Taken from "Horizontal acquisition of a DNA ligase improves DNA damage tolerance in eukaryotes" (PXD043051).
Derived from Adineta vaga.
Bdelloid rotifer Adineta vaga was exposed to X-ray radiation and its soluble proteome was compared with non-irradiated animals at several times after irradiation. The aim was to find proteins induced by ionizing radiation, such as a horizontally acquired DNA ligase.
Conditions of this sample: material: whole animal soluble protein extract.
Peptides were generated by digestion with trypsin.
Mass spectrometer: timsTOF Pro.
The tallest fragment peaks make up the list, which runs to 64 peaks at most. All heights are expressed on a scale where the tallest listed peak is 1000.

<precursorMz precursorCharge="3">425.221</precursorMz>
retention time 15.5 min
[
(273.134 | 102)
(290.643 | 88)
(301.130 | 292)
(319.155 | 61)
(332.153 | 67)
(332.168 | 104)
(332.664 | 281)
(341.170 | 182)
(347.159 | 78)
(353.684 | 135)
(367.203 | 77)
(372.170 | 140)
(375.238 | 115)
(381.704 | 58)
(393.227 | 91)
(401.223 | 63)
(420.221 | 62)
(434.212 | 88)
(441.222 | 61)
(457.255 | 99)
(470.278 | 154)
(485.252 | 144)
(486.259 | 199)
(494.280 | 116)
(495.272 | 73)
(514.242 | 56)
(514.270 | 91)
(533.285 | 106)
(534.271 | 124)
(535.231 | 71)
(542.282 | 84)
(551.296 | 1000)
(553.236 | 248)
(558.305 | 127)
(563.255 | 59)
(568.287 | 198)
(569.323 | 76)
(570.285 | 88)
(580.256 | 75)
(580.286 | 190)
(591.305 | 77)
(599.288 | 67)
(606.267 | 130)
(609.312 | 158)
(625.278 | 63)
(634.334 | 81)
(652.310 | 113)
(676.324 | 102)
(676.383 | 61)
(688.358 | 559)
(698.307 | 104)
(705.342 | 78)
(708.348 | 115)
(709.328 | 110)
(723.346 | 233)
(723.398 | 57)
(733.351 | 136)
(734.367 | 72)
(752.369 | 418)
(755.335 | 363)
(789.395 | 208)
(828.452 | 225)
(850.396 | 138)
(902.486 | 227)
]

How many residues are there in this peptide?
Number of residues: 11.

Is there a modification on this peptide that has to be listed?
No, there is none to report.

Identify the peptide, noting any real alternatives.
* HYALTHGTAFR (very strong)

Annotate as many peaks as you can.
[(273.134, "a2+"), (301.130, "b2+"), (372.170, "b3+"), (393.227, "y3+"), (441.222, "b8++"), (457.255, "a4+"), (485.252, "b4+"), (494.280, "y4+"), (533.285, "y5-H2O+"), (534.271, "y5-NH3+"), (551.296, "y5+"), (568.287, "b5-H2O+"), (688.358, "y6+"), (705.342, "b6-H2O+"), (723.346, "b6+"), (789.395, "y7+"), (902.486, "y8+")]

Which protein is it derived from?
Metastasis-associated protein MTA3 (EDS130_LOCUS29130, A0A814T2Z2, Adineta ricciae), residues 452 to 462; it is shared, with other genes numbering 1.

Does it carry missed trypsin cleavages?
No missed sites.

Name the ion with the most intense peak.
That peak, m/z 551.296, is y5+: the last 5 residues (GTAFR), charge 1+.